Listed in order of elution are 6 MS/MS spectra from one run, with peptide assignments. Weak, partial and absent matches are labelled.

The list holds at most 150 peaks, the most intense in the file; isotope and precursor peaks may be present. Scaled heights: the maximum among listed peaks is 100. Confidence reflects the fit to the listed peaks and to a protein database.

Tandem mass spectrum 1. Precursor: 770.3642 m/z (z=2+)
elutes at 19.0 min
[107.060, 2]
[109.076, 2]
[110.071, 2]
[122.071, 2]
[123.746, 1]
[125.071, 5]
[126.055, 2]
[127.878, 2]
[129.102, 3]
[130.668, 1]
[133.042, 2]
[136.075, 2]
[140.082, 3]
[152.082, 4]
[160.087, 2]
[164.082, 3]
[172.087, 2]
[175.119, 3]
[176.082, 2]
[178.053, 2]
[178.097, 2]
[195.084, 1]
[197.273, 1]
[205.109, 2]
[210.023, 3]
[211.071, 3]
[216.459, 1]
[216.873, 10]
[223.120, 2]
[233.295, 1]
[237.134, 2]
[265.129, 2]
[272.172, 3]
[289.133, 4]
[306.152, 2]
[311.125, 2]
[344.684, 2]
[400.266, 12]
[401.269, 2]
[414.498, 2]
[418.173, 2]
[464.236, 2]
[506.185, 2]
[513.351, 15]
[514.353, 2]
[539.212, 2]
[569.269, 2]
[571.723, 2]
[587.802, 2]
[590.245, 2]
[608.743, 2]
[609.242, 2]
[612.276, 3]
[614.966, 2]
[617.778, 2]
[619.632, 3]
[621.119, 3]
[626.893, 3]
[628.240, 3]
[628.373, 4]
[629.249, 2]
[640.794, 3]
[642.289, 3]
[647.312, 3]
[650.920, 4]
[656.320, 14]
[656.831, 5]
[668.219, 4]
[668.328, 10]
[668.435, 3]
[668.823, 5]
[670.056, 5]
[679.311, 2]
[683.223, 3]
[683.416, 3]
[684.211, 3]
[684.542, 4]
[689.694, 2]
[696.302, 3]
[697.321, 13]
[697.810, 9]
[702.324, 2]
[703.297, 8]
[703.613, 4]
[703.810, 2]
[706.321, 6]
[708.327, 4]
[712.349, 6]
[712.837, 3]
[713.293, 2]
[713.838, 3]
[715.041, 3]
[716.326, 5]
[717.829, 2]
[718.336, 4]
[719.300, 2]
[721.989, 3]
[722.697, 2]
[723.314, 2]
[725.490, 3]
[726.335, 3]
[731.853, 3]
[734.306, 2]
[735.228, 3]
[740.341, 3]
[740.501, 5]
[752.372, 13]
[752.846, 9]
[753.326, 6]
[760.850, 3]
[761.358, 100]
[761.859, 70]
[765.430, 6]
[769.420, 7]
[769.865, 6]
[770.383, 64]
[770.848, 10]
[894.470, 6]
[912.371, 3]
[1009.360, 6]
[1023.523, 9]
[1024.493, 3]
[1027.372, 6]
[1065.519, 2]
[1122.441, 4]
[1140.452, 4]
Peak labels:
400.266	y_3
513.351	y_4
628.373	y_5
765.430	y_6
894.470	y_7
1023.523	y_8
656.320	y_10++
1027.372	b_8
1140.452	b_9
697.321	b_11++
129.102	y_1-H2O
647.312	y_10-H2O++
211.071	b_2-H2O
628.240	b_5-H2O
1009.360	b_8-H2O
1122.441	b_9-H2O
761.358	precursor-H2O++
289.133	internal C[Carbamidomethyl]K
418.173	internal C[Carbamidomethyl]KE
110.071	H immonium
133.042	C(cam) immonium
401.269	y_3 iso1
514.353	y_4 iso1
629.249	b_5-H2O iso1
761.859	precursor-H2O++ iso1
First choice: [Acetyl]-ADC[Carbamidomethyl]KEEHDIPRK
Est. probability: 85%
Next best: none found

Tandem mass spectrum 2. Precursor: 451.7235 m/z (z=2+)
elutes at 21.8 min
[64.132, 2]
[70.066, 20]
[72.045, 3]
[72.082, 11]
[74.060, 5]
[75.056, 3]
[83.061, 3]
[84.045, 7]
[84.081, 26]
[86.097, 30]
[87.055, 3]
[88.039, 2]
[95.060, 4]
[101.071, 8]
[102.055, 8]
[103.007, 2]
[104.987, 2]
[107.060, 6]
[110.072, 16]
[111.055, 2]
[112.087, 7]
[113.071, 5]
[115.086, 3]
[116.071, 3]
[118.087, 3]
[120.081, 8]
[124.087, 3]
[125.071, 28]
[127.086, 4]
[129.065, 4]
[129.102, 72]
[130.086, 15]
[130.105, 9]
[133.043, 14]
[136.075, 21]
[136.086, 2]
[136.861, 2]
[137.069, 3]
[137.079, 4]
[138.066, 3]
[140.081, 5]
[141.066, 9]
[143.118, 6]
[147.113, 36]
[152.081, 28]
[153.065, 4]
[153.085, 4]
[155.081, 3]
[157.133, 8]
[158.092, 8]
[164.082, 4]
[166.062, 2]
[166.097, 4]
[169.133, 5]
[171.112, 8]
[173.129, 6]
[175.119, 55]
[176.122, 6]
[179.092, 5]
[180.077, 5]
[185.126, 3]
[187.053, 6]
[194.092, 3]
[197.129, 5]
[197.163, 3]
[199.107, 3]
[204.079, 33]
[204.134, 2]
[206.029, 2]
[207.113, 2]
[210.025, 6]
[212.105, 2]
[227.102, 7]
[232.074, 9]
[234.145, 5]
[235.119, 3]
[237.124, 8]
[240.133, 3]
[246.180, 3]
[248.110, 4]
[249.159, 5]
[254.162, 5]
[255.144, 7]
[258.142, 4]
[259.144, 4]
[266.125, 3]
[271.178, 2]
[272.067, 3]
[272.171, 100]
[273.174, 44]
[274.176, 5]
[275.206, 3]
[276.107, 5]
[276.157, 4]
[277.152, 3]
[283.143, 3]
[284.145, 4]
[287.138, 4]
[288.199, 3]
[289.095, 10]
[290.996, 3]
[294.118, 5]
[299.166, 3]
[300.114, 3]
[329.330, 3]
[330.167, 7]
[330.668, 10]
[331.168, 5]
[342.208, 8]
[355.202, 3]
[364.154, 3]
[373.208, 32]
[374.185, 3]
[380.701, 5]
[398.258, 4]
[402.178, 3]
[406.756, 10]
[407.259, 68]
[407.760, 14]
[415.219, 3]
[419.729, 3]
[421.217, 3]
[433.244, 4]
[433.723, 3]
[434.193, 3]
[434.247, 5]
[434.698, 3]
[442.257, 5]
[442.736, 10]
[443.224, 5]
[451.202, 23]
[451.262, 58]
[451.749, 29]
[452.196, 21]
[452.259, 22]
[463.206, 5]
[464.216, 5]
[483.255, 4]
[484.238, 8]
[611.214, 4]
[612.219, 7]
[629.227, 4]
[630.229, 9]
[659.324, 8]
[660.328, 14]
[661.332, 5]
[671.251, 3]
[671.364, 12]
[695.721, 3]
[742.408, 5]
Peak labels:
147.113	y_1
276.157	y_2
373.208	y_3
671.364	y_6
742.408	y_7
232.074	b_2
289.095	b_3
402.178	b_4
129.102	y_1-H2O
130.086	y_1-NH3
258.142	y_2-H2O
483.255	y_4-H2O
484.238	y_4-NH3
299.166	y_5-NH3++
133.043	a_1
204.079	a_2
374.185	a_4
70.066	P immonium
84.045	E-H2O immonium
84.081	K-NH3 immonium
86.097	L/I immonium
101.071	Q immonium
102.055	E immonium
130.105	y_1-H2O iso1
First choice: C[Carbamidomethyl]AGIQPEK
Est. probability: 99%
Next best: none found

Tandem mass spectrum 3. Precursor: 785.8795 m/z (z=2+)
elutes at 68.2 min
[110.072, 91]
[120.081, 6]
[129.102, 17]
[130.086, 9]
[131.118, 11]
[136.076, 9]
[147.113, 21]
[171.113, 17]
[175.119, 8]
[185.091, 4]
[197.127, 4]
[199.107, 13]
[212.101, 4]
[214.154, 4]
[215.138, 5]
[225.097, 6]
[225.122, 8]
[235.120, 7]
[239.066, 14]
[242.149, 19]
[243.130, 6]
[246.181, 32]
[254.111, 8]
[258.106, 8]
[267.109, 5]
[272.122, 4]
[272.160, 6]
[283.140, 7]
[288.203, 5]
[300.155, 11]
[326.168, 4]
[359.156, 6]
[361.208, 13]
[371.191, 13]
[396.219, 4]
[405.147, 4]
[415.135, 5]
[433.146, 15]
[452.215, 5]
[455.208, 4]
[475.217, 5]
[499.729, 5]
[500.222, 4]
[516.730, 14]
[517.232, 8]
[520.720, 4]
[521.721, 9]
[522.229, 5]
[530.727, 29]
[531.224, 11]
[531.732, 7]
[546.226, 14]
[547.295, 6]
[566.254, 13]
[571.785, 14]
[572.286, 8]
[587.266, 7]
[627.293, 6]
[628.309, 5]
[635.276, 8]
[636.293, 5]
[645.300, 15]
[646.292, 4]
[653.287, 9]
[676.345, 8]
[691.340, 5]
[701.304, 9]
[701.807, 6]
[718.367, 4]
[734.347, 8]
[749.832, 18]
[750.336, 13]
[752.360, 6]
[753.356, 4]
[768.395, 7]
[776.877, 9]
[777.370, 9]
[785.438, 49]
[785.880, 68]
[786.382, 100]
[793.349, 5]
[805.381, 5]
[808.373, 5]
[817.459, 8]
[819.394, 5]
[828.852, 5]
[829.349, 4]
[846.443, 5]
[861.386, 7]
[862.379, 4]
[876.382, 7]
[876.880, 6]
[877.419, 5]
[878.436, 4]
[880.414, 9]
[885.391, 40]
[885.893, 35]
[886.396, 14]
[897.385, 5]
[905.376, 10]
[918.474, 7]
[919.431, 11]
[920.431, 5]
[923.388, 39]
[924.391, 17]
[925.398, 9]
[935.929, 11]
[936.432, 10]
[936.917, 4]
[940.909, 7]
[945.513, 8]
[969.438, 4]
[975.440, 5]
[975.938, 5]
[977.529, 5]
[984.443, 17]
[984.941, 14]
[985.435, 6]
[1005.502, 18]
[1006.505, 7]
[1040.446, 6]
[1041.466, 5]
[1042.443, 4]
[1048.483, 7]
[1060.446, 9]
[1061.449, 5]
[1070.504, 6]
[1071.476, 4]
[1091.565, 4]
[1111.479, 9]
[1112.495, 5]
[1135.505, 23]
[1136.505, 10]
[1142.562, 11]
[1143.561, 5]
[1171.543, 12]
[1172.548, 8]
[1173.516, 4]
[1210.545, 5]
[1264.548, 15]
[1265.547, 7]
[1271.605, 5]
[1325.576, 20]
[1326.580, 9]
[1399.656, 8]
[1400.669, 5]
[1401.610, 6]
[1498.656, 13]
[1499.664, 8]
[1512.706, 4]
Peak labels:
147.113	y_1
246.181	y_2
361.208	y_3
691.340	y_6
819.394	y_7
918.474	y_8
1005.502	y_9
1142.562	y_10
571.785	y_10++
1271.605	y_11
300.155	b_3
566.254	b_5
653.287	b_6
752.360	b_7
880.414	b_8
1040.446	b_9
1111.479	b_10
1210.545	b_11
1325.576	b_12
129.102	y_1-H2O
130.086	y_1-NH3
635.276	b_6-H2O
734.347	b_7-H2O
272.160	a_3
776.877	precursor-H2O++
785.880	precursor++
110.072	H immonium
572.286	y_10++ iso1
786.382	precursor++ iso1
1006.505	y_9 iso1
1143.561	y_10 iso1
1326.580	b_12 iso1
First choice: [Formyl]-SALEHSVQC[Carbamidomethyl]AVDVK
Est. probability: 40%
Next best: S[Formyl]ALEHSVQC[Carbamidomethyl]AVDVK - 40%

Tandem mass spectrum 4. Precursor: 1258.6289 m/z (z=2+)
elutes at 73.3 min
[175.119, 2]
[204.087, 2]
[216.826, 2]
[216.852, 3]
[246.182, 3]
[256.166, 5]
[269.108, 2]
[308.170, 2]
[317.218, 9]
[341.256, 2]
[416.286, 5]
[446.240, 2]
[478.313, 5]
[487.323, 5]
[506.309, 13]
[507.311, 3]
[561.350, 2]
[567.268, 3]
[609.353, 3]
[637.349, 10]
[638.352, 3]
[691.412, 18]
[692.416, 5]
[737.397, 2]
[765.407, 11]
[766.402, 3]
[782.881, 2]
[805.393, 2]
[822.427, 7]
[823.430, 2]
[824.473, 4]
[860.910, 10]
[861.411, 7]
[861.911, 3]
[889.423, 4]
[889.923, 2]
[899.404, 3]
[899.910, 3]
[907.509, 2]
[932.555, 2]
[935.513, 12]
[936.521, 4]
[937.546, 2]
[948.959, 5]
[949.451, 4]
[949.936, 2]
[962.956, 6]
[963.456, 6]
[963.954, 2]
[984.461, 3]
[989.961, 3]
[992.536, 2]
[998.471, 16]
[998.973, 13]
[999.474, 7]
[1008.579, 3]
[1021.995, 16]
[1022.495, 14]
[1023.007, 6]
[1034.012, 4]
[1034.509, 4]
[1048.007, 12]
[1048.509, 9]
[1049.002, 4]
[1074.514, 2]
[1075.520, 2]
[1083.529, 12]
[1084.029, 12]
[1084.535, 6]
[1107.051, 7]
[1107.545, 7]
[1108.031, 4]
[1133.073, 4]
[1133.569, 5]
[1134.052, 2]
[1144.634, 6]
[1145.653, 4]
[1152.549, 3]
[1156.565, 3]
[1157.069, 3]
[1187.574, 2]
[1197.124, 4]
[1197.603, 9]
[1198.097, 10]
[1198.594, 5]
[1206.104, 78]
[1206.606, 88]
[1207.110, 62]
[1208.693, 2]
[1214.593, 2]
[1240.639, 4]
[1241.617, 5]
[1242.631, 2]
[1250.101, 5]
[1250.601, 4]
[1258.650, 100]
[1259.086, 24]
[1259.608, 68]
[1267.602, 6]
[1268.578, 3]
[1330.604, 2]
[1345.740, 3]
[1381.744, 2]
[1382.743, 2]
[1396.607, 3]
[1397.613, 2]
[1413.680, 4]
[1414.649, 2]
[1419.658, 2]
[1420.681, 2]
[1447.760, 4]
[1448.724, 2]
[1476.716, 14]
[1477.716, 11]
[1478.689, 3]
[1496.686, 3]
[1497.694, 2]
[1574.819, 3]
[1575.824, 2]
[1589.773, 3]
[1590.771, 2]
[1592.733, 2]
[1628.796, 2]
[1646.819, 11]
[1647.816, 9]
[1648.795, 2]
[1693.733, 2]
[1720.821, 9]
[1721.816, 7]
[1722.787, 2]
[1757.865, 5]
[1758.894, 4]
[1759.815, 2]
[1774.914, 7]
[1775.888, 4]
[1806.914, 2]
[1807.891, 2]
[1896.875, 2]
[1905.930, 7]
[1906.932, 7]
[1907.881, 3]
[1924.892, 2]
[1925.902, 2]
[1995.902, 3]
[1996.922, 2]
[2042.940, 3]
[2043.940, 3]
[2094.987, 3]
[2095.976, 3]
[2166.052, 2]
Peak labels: no assignments
First choice: unassigned

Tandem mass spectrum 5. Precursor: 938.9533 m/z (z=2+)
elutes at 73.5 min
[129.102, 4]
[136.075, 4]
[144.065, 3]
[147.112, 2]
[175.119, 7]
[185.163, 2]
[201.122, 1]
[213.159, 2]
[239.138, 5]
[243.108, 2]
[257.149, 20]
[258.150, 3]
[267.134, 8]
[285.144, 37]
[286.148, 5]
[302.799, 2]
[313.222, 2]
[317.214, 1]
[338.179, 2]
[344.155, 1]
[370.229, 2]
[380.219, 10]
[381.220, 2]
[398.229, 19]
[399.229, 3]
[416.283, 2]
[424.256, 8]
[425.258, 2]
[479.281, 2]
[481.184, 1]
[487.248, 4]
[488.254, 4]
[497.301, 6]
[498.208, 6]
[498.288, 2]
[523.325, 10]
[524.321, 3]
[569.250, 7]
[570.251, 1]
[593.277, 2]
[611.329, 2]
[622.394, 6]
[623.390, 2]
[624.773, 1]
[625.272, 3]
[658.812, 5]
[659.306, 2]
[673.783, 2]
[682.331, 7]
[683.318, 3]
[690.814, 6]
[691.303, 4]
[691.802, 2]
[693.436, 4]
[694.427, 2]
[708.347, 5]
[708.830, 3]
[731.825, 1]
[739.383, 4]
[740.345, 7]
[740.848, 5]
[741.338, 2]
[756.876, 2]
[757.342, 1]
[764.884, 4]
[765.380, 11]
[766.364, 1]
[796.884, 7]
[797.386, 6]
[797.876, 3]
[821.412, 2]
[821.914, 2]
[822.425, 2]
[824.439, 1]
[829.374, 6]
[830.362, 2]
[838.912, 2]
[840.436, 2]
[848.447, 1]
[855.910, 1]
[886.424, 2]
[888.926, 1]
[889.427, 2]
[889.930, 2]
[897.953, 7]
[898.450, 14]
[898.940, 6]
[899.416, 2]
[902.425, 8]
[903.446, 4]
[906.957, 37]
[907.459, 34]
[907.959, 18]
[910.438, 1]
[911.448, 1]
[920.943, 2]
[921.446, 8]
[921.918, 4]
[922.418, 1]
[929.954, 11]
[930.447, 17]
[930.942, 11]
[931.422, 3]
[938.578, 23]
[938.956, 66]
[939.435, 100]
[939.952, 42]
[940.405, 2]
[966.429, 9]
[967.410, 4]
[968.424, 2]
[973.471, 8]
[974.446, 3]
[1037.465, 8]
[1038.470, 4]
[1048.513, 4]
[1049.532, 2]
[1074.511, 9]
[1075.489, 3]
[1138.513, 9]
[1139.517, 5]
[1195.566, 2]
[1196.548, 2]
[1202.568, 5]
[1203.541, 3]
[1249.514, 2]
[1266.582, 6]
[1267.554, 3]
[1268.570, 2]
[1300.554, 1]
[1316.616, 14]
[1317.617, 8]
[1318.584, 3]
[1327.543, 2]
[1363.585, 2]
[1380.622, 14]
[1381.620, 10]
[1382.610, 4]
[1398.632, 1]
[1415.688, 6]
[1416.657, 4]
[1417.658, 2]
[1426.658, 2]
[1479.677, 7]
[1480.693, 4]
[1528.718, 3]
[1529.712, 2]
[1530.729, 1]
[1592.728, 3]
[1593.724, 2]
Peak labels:
175.119	y_1
338.179	y_2
498.208	y_3
569.250	y_4
682.331	y_5
829.374	y_6
966.429	y_7
1037.465	y_8
1138.513	y_9
1266.582	y_10
1380.622	y_11
690.814	y_11++
1479.677	y_12
740.345	y_12++
796.884	y_13++
285.144	b_2
398.229	b_3
497.301	b_4
611.329	b_5
840.436	b_7
1195.566	b_10
481.184	y_3-NH3
902.425	y_7-CH4SO
973.471	y_8-CH4SO
1074.511	y_9-CH4SO
1202.568	y_10-CH4SO
624.773	y_10-H2O++
625.272	y_10-NH3++
1316.616	y_11-CH4SO
1363.585	y_11-NH3
658.812	y_11-CH4SO++
1415.688	y_12-CH4SO
708.347	y_12-CH4SO++
731.825	y_12-NH3++
764.884	y_13-CH4SO++
267.134	b_2-H2O
380.219	b_3-H2O
479.281	b_4-H2O
144.065	a_1
257.149	a_2
370.229	a_3
906.957	precursor-CH4SO++
929.954	precursor-H2O++
930.447	precursor-NH3++
938.956	precursor++
185.163	internal LV-CO
213.159	internal LV
243.108	internal NQ
344.155	internal NQT
136.075	Y immonium
258.150	a_2 iso1
286.148	b_2 iso1
381.220	b_3-H2O iso1
399.229	b_3 iso1
570.251	y_4 iso1
740.848	y_12++ iso1
797.386	y_13++ iso1
907.459	precursor-CH4SO++ iso1
907.959	precursor-CH4SO++ iso2
930.942	precursor-NH3++ iso1
1038.470	y_8 iso1
1139.517	y_9 iso1
1317.617	y_11-CH4SO iso1
1381.620	y_11 iso1
First choice: [Acetyl]-EILVNQTAHM[Oxidation]LAC[Carbamidomethyl]YR
Est. probability: 70%
Next best: none found

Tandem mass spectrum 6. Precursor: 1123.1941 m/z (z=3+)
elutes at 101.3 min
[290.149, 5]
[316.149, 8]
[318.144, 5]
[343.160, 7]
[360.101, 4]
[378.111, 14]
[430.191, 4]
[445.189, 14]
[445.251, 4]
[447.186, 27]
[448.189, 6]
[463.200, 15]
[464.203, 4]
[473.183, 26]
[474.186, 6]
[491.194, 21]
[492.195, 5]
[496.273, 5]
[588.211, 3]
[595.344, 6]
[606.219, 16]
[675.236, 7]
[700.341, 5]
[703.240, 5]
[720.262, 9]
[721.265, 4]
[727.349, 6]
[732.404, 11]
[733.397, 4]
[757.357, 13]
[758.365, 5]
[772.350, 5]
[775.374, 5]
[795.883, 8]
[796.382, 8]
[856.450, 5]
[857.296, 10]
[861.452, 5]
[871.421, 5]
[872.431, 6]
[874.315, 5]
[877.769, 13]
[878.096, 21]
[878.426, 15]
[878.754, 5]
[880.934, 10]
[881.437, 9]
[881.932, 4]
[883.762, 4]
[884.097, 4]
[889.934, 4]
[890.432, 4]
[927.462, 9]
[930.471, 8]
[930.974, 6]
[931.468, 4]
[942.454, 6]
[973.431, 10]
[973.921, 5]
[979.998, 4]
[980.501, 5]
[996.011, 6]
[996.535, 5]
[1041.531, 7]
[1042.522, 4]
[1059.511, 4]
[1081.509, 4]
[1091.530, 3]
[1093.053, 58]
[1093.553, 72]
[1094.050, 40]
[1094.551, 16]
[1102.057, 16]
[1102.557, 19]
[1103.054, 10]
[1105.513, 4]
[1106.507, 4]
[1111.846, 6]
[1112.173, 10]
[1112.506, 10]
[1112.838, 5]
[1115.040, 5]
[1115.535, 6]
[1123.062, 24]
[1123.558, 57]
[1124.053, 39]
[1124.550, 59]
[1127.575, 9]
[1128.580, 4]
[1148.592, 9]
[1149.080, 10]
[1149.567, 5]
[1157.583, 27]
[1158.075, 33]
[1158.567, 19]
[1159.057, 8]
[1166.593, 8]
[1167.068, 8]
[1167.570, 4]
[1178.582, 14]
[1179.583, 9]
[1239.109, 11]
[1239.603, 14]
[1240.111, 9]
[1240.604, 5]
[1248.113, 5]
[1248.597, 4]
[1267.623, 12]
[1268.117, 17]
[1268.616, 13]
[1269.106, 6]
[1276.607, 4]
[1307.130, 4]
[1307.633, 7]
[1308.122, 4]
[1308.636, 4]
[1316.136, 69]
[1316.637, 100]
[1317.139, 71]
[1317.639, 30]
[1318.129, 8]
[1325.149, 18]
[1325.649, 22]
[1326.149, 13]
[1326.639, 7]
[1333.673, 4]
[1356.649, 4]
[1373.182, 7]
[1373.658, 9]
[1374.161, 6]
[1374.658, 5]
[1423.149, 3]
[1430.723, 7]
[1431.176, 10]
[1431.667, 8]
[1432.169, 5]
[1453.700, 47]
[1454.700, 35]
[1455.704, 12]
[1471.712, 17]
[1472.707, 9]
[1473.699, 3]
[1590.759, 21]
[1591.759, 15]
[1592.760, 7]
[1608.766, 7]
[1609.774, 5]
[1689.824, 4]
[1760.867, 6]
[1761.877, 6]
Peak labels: no assignments
First choice: unassigned

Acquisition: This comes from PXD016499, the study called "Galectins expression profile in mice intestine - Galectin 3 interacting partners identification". The sample analysed here came from Mus musculus. Jejunum enterocyte lysates (Triton X-100/NP40); lactose-agarose pull-down with on-bead trypsin/LysC digestion, or Gal3-His Ni-NTA pull-down, SDS-PAGE band, in-gel digestion, StageTip desalting; nanoLC-MS/MS on Q Exactive HF-X or Orbitrap Fusion. Sample conditions: strain: C57BL/6; material: jejunum enterocytes. Proteolysis was carried out with trypsin. How were the ions fragmented? By HCD.